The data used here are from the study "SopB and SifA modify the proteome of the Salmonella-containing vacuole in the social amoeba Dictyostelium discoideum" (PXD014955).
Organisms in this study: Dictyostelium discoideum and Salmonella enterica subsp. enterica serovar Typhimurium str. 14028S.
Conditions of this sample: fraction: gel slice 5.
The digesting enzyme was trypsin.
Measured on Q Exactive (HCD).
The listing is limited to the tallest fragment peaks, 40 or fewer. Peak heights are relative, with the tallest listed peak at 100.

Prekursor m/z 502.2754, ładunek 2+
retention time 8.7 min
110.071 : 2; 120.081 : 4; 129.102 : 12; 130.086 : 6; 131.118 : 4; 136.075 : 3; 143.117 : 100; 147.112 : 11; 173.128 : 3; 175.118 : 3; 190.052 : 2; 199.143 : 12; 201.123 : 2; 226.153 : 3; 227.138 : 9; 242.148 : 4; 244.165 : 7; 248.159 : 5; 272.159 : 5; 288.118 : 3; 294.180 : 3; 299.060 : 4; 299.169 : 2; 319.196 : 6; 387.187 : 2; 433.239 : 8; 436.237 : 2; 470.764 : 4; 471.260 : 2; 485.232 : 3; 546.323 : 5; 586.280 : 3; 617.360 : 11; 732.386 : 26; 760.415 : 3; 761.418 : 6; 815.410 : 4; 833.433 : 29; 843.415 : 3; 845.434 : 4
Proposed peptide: [Carbamidomethyl]-ITDALNATK
Confidence: 80%
Precursor neutral mass: 1002.536 Da
Peak annotations:
129.102: y1-H2O
130.086: y1-NH3
143.117: a1
147.112: y1
244.165: a2
248.159: y2
272.159: b2
288.118: int TDA
299.169: int ALN
319.196: y3
387.187: b3
433.239: y4
546.323: y5
617.360: y6
732.386: y7
833.433: y8